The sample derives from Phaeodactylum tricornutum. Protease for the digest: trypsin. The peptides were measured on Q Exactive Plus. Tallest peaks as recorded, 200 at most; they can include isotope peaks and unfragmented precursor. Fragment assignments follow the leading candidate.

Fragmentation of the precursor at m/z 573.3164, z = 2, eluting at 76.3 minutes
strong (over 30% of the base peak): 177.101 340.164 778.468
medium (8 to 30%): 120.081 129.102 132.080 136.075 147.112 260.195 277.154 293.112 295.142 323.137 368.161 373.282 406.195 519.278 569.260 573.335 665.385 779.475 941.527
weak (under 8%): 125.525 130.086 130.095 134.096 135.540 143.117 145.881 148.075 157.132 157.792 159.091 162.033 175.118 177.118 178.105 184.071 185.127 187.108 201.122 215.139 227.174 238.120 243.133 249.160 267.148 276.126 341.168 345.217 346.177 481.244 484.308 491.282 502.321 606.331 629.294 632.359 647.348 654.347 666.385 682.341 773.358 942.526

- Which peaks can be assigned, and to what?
  147.112 is y1; 260.195 is y2; 373.282 is y3; 502.321 is y4; 665.385 is y5; 778.468 is y6; 941.527 is y7; 368.161 is b2; 481.244 is b3; 773.358 is b5; 129.102 is y1-H2O; 130.086 is y1-NH3; 484.308 is y4-H2O; 177.101 is a1; 340.164 is a2; 215.139 is internal EL-CO; 227.174 is internal LL; 243.133 is internal EL; 249.160 is internal YI-CO; 277.154 is internal YI; 293.112 is internal YE; 406.195 is internal IYE; 519.278 is internal IYEL; 569.260 is internal YIYE; 120.081 is imm. F; 136.075 is imm. Y; 178.105 is a1 isotope; 341.168 is a2 isotope; 666.385 is y5 isotope; 779.475 is y6 isotope; 942.526 is y7 isotope

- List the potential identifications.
  (+57.02)-FYIYELLK, probability 85%

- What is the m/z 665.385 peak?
  Peak at m/z 665.385, assigned y5: the last 5 residues (YELLK), charge 1+.

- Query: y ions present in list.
  y1, y2, y3, y4, y5, y6 and y7.